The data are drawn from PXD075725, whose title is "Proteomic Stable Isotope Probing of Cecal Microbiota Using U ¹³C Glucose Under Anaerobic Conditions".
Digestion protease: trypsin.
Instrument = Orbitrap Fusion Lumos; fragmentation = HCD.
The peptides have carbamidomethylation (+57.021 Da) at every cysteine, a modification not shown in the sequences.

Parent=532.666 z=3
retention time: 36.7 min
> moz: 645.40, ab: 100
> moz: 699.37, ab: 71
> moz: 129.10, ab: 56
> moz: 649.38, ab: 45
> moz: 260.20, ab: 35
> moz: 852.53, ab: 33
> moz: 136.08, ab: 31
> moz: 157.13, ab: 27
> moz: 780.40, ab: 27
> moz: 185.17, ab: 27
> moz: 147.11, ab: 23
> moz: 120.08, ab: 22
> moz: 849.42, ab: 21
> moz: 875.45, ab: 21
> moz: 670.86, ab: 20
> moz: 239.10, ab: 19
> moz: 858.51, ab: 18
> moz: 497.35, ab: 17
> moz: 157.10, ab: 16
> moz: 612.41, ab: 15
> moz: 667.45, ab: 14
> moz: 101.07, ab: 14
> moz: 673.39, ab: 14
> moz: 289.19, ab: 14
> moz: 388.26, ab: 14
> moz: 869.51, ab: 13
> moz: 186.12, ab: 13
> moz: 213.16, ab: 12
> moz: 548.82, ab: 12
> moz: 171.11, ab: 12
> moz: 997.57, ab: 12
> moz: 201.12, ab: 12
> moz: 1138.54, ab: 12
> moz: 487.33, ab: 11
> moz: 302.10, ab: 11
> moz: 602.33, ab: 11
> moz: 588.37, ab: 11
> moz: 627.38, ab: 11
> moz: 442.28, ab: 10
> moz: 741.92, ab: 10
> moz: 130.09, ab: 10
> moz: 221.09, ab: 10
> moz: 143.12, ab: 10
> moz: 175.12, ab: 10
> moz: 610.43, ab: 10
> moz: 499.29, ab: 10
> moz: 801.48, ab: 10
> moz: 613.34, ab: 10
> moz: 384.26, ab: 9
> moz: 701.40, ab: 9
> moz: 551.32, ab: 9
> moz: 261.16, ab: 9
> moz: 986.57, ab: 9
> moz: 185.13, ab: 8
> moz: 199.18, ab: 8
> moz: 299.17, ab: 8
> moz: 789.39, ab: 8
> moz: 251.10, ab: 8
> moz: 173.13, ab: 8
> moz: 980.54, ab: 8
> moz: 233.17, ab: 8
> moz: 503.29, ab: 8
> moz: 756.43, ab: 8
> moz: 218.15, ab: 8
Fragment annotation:
y1-H2O 129.10
y1-NH3 130.09
y1 147.11
b2 186.12
y2-NH3 201.12
y2 218.15
y3 289.19
int(IGAG) 299.17
b4 384.26
y4 388.26
y5 487.33
b5 497.35
y6 588.37
b6 610.43
y7-H2O 627.38
y7 645.40
b7 667.45
y9 801.48
b10 852.53
y10 858.51
y12 986.57
Leading candidate: GKVVIIGAGGVGTVVAAK, probability 0.99
Mods: none; Calculated mass: 1594.9770 Da; Backbone bonds with an ion: 15 of 17